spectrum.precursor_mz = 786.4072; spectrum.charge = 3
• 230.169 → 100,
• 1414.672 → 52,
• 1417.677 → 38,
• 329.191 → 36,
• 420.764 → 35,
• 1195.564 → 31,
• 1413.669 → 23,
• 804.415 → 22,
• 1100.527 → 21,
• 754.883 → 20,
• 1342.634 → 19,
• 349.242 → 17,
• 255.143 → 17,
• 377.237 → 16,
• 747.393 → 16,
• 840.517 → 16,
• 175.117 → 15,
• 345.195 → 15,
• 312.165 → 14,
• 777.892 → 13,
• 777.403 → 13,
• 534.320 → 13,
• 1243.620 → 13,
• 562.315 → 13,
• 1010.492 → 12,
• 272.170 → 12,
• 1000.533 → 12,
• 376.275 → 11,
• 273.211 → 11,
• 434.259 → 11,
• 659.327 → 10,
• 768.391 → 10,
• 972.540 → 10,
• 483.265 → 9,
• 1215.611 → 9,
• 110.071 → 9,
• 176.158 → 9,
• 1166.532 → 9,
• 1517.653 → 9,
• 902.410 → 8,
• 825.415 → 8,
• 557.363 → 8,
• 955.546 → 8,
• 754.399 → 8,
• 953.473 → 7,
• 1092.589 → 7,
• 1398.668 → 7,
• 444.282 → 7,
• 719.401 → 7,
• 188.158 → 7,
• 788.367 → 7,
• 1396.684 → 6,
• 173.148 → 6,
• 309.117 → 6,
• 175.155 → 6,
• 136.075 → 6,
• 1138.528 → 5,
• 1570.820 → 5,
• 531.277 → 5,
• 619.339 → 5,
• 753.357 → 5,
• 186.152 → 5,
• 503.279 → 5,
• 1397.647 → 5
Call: [+229.1629]-DWQEGGYTVHDK[+229.1629]PNPR [0.99]
Modified residues: a TMT 6/10/11-plex tag on the N-terminus and a TMT 6/10/11-plex tag on K12 | Error: +1.3 ppm | Matched intensity: 35% | Cleavages seen: 12 of 15 | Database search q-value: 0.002 | From protein: Long-chain-fatty-acid--CoA ligase 4 (Acsl4, Q9QUJ7) | Protein positions: 501-516 | Organism: Mus musculus
Interpreted peaks: 175.117 y1 | 272.170 y2 | 483.265 y4 | 840.517 y5 | 420.764 y5++ | 955.546 y6 | 1092.589 y7 | 345.195 b1 | 531.277 b2 | 659.327 b3 | 788.367 b4 | 902.410 b6 | 1166.532 b8 | 1517.653 b11 | 255.143 y2-NH3 | 719.401 y10-H2O++ | 503.279 a2 | 1138.528 a8 | 110.071 Imm-H | 136.075 Imm-Y | 230.169 intact tag

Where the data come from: Species in the dataset: Homo sapiens and Mus musculus. Conditions of this sample: method: TMT isobaric labelling, high pH reversed-phase fractionation, nanoLC-MS/MS DDA; fraction: fraction 10. Protease used: trypsin. Fragmentation method: HCD.